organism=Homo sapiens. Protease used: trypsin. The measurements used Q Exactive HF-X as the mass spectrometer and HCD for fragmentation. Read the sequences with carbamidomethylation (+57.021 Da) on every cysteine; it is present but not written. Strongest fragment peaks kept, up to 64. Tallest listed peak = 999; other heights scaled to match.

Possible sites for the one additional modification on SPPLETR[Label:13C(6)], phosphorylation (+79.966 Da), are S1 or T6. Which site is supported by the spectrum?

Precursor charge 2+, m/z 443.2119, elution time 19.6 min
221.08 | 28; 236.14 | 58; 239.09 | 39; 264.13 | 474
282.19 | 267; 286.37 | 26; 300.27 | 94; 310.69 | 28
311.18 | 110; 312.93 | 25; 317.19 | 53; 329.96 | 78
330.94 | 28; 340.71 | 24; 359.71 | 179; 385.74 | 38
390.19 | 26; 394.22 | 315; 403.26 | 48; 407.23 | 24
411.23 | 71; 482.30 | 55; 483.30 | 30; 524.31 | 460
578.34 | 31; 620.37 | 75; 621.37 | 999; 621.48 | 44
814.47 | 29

The modification is assigned to S1: S[Phospho]PPLETR[Label:13C(6)]. y2 at 282.19, y4 at 524.31 and y5 at 621.37 can be matched with the modification on S1, but not with it on T6.

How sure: 99%
Ions assigned:
m/z 282.19: y2
m/z 411.23: y3
m/z 524.31: y4
m/z 621.37: y5
m/z 311.18: y5^2
m/z 359.71: y6^2
m/z 264.13: b3-H3PO4